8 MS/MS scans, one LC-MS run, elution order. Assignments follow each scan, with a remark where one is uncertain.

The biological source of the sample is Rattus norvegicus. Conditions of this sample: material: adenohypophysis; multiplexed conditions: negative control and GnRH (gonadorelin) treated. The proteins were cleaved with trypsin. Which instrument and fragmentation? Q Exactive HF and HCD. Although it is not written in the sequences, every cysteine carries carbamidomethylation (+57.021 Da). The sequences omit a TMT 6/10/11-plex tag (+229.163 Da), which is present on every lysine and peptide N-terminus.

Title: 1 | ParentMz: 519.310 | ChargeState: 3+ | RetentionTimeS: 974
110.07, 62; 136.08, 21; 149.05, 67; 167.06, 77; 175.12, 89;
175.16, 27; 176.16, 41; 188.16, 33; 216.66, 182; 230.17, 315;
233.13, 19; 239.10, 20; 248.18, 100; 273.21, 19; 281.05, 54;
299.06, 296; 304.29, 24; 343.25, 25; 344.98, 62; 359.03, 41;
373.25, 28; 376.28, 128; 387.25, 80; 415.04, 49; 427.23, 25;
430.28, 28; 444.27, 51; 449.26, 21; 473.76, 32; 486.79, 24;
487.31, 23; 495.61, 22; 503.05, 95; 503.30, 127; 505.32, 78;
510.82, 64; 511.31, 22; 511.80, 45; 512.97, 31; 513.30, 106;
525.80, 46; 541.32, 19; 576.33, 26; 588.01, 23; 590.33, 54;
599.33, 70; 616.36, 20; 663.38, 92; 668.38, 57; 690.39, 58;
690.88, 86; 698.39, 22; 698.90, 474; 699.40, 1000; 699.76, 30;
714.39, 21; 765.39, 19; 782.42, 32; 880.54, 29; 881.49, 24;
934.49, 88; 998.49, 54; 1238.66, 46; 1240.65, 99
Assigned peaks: 136.08 -> imm Y | 230.17 -> intact tag | 376.28 -> y1 | 387.25 -> b3²⁺ | 444.27 -> b4²⁺ | 487.31 -> y2-H2O | 505.32 -> y2 | 512.97 -> prec-H2O³⁺ | 513.30 -> prec-NH3³⁺ | 525.80 -> b5²⁺ | 590.33 -> b6²⁺ | 668.38 -> y3 | 765.39 -> y4-NH3 | 782.42 -> y4
Sequence: GKENYEK picked at isotope +1
Confidence: 0.65
Observed mass: 1554.908 Da (M+1 peak)

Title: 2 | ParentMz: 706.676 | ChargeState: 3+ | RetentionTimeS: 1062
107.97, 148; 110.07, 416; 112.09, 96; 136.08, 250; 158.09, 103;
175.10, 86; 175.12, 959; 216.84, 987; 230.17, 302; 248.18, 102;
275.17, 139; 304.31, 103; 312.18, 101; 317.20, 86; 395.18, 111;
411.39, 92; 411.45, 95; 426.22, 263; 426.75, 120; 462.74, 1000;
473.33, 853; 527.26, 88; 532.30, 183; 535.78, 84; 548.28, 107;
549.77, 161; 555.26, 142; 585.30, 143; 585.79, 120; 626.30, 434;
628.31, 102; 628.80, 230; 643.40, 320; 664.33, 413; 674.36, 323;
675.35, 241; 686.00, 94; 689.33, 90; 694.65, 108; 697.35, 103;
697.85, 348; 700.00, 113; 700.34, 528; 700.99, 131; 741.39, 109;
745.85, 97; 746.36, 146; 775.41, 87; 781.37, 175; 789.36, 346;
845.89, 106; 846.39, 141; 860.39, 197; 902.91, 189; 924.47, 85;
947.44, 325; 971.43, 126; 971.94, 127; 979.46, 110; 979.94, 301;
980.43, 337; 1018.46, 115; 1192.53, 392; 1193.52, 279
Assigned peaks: 110.07 -> imm H | 112.09 -> imm R-NH3 | 136.08 -> imm Y | 158.09 -> y1-NH3 | 175.12 -> y1 | 230.17 -> intact tag | 275.17 -> b2²⁺ | 312.18 -> y2 | 395.18 -> y6²⁺ | 426.22 -> y3 | 462.74 -> b5²⁺ | 532.30 -> b2-NH3 | 549.77 -> b7²⁺ | 555.26 -> y4 | 585.30 -> b8²⁺ | 626.30 -> y5 | 628.80 -> b9²⁺ | 664.33 -> b10²⁺ | 700.00 -> prec-H2O³⁺ | 700.34 -> prec-NH3³⁺ | 745.85 -> b11²⁺ | 746.36 -> b11²⁺ iso1 | 781.37 -> b12²⁺ | 789.36 -> y6 | 845.89 -> b13²⁺ | 846.39 -> b13²⁺ iso1 | 860.39 -> y7 | 902.91 -> b14²⁺ | 924.47 -> b5 | 947.44 -> y8 | 1018.46 -> y9 | 1192.53 -> y11
Sequence: YRPYDSSASAYAENHR picked at isotope +2
Confidence: 0.99
Matched intensity: 57%; Observed mass: 2117.006 Da (M+2 peak)

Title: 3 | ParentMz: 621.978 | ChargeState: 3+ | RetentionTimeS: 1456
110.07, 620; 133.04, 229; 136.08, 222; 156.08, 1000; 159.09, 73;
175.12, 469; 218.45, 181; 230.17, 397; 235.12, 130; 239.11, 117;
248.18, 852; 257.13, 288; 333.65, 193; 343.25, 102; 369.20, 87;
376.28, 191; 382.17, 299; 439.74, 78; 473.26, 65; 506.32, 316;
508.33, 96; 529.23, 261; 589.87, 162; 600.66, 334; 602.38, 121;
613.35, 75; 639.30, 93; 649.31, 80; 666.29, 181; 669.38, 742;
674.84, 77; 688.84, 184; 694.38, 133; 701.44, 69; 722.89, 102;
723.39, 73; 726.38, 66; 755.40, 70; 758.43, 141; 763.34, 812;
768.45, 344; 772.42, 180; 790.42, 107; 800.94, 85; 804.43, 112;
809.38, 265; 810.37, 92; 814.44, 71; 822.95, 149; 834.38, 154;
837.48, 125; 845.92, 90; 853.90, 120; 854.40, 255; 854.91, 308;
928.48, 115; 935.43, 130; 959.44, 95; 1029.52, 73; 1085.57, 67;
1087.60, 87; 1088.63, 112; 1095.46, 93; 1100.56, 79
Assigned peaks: 110.07 -> imm H | 133.04 -> imm C(cam) | 136.08 -> imm Y | 175.12 -> y1 | 230.17 -> intact tag | 235.12 -> int(PH) | 333.65 -> y5²⁺ | 343.25 -> b1 | 369.20 -> y3 | 382.17 -> y6²⁺ | 506.32 -> b2 | 529.23 -> y4 | 666.29 -> y5 | 669.38 -> b3 | 763.34 -> y6 | 768.45 -> b4 | 834.38 -> y7 | 928.48 -> b5 | 935.43 -> y8 | 1029.52 -> b6 | 1095.46 -> y9 | 1100.56 -> b7
Sequence: LYYVCTAPHCGHR picked at isotope +1
Confidence: 0.90
Matched intensity: 46%; Observed mass: 1862.912 Da (M+1 peak)

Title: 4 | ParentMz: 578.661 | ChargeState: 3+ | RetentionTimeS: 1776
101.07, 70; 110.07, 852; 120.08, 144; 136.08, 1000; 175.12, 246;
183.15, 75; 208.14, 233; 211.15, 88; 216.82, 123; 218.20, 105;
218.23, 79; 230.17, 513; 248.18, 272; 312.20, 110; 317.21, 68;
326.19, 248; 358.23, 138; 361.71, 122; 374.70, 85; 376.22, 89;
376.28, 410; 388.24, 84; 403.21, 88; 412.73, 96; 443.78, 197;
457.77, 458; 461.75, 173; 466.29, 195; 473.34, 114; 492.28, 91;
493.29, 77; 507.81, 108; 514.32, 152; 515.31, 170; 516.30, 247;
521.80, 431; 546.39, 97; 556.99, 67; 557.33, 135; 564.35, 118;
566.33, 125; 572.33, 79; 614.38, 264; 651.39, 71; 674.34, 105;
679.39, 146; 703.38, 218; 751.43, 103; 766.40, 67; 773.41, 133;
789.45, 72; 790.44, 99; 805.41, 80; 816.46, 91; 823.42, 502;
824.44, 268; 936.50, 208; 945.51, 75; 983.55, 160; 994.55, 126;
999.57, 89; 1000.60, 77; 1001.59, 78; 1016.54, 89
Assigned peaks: 110.07 -> imm H | 120.08 -> imm F | 175.12 -> y1 | 230.17 -> intact tag | 376.22 -> b5²⁺ | 492.28 -> y8²⁺ | 515.31 -> b3 | 614.38 -> b4 | 674.34 -> y5 | 751.43 -> b5 | 773.41 -> y6 | 983.55 -> y8
Sequence: GVEVHPLVFHTNR
Confidence: 0.60
Observed mass: 1732.961 Da

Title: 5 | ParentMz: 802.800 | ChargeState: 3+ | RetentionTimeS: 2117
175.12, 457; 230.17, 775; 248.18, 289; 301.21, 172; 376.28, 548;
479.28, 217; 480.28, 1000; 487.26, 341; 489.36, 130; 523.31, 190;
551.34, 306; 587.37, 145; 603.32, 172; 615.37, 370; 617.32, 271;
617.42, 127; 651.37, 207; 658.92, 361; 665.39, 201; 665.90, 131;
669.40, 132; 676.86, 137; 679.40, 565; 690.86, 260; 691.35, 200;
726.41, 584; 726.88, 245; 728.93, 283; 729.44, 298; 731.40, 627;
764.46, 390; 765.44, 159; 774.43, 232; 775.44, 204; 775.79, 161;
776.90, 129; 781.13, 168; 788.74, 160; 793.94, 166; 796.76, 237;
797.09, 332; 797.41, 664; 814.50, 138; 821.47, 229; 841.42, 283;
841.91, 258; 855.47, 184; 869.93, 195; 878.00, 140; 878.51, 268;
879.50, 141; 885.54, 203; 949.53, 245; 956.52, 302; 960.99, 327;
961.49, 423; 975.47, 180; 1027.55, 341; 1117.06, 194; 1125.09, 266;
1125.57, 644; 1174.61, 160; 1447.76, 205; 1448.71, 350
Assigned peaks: 230.17 -> intact tag | 376.28 -> y1 | 523.31 -> y2 | 551.34 -> b6²⁺ | 587.37 -> y3-CH4SO | 615.37 -> b7²⁺ | 651.37 -> y3 | 679.40 -> b8²⁺ | 728.93 -> b9²⁺ | 729.44 -> b9²⁺ iso1 | 764.46 -> y4 | 781.13 -> prec-CH4SO³⁺ | 814.50 -> y5-CH4SO | 821.47 -> b11²⁺ | 885.54 -> y6-CH4SO | 949.53 -> y6
Sequence: KDSAIQQQVANLQM(ox)K picked at isotope +1
Confidence: 0.99
Matched intensity: 27%; Observed mass: 2405.378 Da (M+1 peak)

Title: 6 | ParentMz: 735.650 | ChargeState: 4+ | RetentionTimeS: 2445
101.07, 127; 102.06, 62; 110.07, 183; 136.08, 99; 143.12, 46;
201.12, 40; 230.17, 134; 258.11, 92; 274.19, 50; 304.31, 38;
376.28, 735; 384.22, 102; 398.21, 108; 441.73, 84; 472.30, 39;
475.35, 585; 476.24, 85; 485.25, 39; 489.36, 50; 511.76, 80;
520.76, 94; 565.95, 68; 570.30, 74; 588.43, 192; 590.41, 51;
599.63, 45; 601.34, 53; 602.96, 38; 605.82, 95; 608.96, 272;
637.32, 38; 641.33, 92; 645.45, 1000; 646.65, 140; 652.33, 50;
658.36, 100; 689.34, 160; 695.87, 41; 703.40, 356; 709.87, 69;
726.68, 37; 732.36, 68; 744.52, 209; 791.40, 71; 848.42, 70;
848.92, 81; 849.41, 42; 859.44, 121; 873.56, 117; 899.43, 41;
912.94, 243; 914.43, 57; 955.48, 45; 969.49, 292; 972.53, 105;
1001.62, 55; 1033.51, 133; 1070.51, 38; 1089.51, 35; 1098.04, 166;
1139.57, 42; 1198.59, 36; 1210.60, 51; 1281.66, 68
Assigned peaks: 101.07 -> imm Q | 102.06 -> imm E | 110.07 -> imm H | 136.08 -> imm Y | 230.17 -> intact tag | 258.11 -> int(QE) | 376.28 -> y1 | 398.21 -> b5²⁺ | 441.73 -> b6²⁺ | 472.30 -> b2 | 475.35 -> y2 | 476.24 -> b7-H2O²⁺ | 485.25 -> b7²⁺ | 511.76 -> b8-H2O²⁺ | 520.76 -> b8²⁺ | 565.95 -> b14³⁺ | 570.30 -> b9²⁺ | 588.43 -> y3 | 601.34 -> b3 | 605.82 -> b10²⁺ | 608.96 -> b15³⁺ | 641.33 -> b11²⁺ | 645.45 -> y4 | 646.65 -> b16³⁺ | 658.36 -> b4 | 689.34 -> b17³⁺ | 709.87 -> b12²⁺ | 732.36 -> b18³⁺ | 744.52 -> y5 | 791.40 -> b13²⁺ | 848.42 -> b14²⁺ | 848.92 -> b14²⁺ iso1 | 873.56 -> y6 | 912.94 -> b15²⁺ | 969.49 -> b7 | 1001.62 -> y7 | 1033.51 -> b17²⁺ | 1089.51 -> b18-NH3²⁺ | 1098.04 -> b18²⁺ | 1139.57 -> b9 | 1281.66 -> b11
Sequence: LEEGHSSAVAAHYNELQEVGLVK picked at isotope +1
Confidence: 0.99
Matched intensity: 81%; Observed mass: 2938.571 Da (M+1 peak)

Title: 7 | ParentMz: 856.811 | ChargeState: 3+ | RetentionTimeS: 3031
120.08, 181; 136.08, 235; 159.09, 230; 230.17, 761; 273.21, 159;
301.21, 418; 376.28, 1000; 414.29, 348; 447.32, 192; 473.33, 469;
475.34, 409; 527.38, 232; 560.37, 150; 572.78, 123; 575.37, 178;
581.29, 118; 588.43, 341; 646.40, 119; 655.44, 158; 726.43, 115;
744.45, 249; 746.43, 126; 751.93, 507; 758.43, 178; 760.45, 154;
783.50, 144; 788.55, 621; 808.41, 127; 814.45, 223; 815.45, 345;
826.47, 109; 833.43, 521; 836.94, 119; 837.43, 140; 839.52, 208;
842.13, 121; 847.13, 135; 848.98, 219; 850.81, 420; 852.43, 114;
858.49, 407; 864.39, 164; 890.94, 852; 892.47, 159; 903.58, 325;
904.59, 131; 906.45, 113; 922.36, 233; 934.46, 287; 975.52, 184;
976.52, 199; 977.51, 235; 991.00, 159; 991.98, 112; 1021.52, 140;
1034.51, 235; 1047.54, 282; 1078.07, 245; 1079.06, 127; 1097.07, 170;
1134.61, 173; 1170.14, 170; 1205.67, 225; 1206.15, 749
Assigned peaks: 230.17 -> intact tag | 273.21 -> a1 | 301.21 -> b1 | 376.28 -> y1 | 414.29 -> b2 | 475.34 -> y2 | 527.38 -> b3 | 588.43 -> y3 | 655.44 -> b4 | 783.50 -> b5 | 788.55 -> y5 | 808.41 -> y12²⁺ | 836.94 -> y13²⁺ | 850.81 -> prec-H2O³⁺ | 903.58 -> y6 | 1021.52 -> y16²⁺ | 1078.07 -> y17²⁺ | 1134.61 -> y18²⁺
Sequence: AILQQLGLNSTCDDSILVK plus a sodium ion in place of a proton (+21.982 Da), site not determined
Confidence: 0.90
Observed mass: 2567.411 Da

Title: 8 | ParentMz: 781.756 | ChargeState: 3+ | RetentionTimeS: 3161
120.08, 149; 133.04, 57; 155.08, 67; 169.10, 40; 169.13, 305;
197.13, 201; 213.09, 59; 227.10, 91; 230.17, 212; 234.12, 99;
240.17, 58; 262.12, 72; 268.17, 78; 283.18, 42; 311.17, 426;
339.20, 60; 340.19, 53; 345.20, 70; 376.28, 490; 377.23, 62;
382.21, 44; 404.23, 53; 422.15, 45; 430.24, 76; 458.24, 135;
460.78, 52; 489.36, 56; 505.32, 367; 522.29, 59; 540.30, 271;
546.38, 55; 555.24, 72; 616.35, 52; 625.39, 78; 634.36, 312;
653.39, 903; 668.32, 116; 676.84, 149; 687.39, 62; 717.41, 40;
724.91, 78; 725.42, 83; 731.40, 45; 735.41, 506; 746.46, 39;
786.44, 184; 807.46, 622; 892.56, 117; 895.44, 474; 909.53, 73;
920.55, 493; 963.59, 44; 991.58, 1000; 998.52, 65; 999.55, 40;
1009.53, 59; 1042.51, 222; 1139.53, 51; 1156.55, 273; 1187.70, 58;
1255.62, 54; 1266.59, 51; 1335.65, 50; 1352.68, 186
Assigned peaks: 120.08 -> imm F | 133.04 -> imm C(cam) | 155.08 -> int(PG) | 169.10 -> int(AP) | 169.13 -> int(PV-CO) | 197.13 -> int(PV) | 230.17 -> intact tag | 234.12 -> int(NF-CO) | 262.12 -> int(NF) | 268.17 -> int(LPG) | 311.17 -> int(PVN) | 339.20 -> int(PGLA) | 376.28 -> y1 | 382.21 -> int(APVN) | 458.24 -> int(PVNF) | 505.32 -> y2 | 522.29 -> b2-H2O | 540.30 -> b2 | 616.35 -> y3-H2O | 625.39 -> a3 | 634.36 -> y3 | 653.39 -> b3 | 668.32 -> y9-NH3²⁺ | 676.84 -> y9²⁺ | 735.41 -> y4 | 807.46 -> b5 | 892.56 -> a6 | 895.44 -> y5 | 920.55 -> b6 | 963.59 -> a7 | 991.58 -> b7 | 1042.51 -> y6 | 1139.53 -> y7-NH3 | 1156.55 -> y7 | 1187.70 -> b9 | 1255.62 -> y8 | 1335.65 -> y9-NH3 | 1352.68 -> y9
Sequence: FYLPGLAPVNFCTEEK
Confidence: 0.99
Matched intensity: 84%; Observed mass: 2342.246 Da